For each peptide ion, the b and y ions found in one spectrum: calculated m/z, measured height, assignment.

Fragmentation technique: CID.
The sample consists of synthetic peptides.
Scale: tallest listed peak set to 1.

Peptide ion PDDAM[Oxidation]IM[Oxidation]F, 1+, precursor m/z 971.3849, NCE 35
-----
313.122[0.03] "y2+"
328.114[0.08] "b3+"
399.151[0.06] "b4+"
426.206[0.06] "y3+"
546.186[0.46] "b5+"
573.241[0.12] "y4+"
644.278[0.06] "y5+"
659.271[1.00] "b6+"
759.305[0.06] "y6+"
806.306[0.74] "b7+"
874.332[0.02] "y7+"
-----

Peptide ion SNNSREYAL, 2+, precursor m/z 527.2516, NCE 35
-----
202.082[0.12] "b2+"
203.139[0.28] "y2+"
316.125[0.02] "b3+"
366.202[0.06] "y3+"
403.157[0.05] "b4+"
426.186[0.05] "b7++"
426.714[0.08] "y7++"
461.704[1.00] "b8++"
483.736[0.02] "y8++"
495.245[0.11] "y4+"
559.258[0.12] "b5+"
651.346[0.07] "y5+"
688.301[0.14] "b6+"
738.378[0.12] "y6+"
851.364[0.63] "b7+"
852.421[0.45] "y7+"
922.401[0.53] "b8+"
-----

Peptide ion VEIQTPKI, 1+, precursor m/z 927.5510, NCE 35
-----
342.202[0.05] "b3+"
357.250[0.82] "y3+"
458.297[0.50] "y4+"
470.261[0.13] "b4+"
571.309[0.50] "b5+"
586.356[0.21] "y5+"
668.361[0.03] "b6+"
699.440[1.00] "y6+"
796.456[0.29] "b7+"
828.483[0.07] "y7+"
-----

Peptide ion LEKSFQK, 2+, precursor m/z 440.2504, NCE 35
-----
147.113[0.23] "y1+"
243.134[0.38] "b2+"
255.140[0.04] "y4++"
275.171[0.40] "y2+"
303.168[0.04] "b5++"
319.187[0.19] "y5++"
367.198[0.11] "b6++"
371.229[0.09] "b3+"
383.708[0.25] "y6++"
422.240[0.92] "y3+"
458.261[0.08] "b4+"
509.272[0.42] "y4+"
605.329[0.64] "b5+"
637.367[1.00] "y5+"
733.388[0.62] "b6+"
766.409[0.13] "y6+"
-----

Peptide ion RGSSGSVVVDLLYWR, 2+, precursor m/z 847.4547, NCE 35
-----
361.198[0.02] "y2+"
365.696[0.01] "b8++"
445.215[0.01] "b5+"
524.262[0.02] "y3+"
529.285[0.02] "b11++"
532.247[0.01] "b6+"
631.316[0.03] "b7+"
637.346[0.03] "y4+"
667.359[0.01] "b13++"
697.377[0.01] "y12++"
730.384[0.03] "b8+"
740.893[0.02] "y13++"
750.430[0.95] "y5+"
760.399[0.03] "b14++"
769.404[0.02] "y14++"
829.453[0.29] "b9+"
865.457[0.03] "y6+"
944.480[1.00] "b10+"
964.525[0.03] "y7+"
1057.564[0.07] "b11+"
1063.594[0.03] "y8+"
1162.662[0.02] "y9+"
1170.648[0.11] "b12+"
1249.694[0.01] "y10+"
1306.715[0.04] "y11+"
1333.711[0.11] "b13+"
1480.779[0.01] "y13+"
1519.790[0.06] "b14+"
1537.801[0.06] "y14+"
-----

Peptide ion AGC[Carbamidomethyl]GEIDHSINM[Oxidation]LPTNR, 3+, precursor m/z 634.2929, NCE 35
-----
244.135[0.08] "y4++"
289.096[0.06] "b3+"
300.677[0.02] "y5++"
346.118[0.02] "b4+"
374.195[0.04] "y6++"
390.210[0.03] "y3+"
420.669[0.01] "b8++"
431.216[0.15] "y7++"
464.185[0.02] "b9++"
475.161[0.04] "b5+"
487.262[1.00] "y4+"
520.727[0.07] "b10++"
531.274[0.04] "y9++"
577.748[0.12] "b11++"
588.245[0.08] "b6+"
599.803[0.03] "y10++"
600.346[0.23] "y5+"
651.266[0.33] "b12++"
657.317[0.09] "y11++"
703.272[0.03] "b7+"
707.808[0.56] "b13++"
713.859[0.22] "y12++"
747.382[0.08] "y6+"
756.334[0.10] "b14++"
778.380[0.11] "y13++"
806.891[0.23] "y14++"
840.331[0.03] "b8+"
861.425[0.11] "y7+"
863.880[0.04] "b16++"
886.906[0.05] "y15++"
915.417[0.04] "y16++"
927.362[0.02] "b9+"
974.509[0.01] "y8+"
1040.447[0.10] "b10+"
1154.490[0.02] "b11+"
1414.609[0.01] "b13+"
-----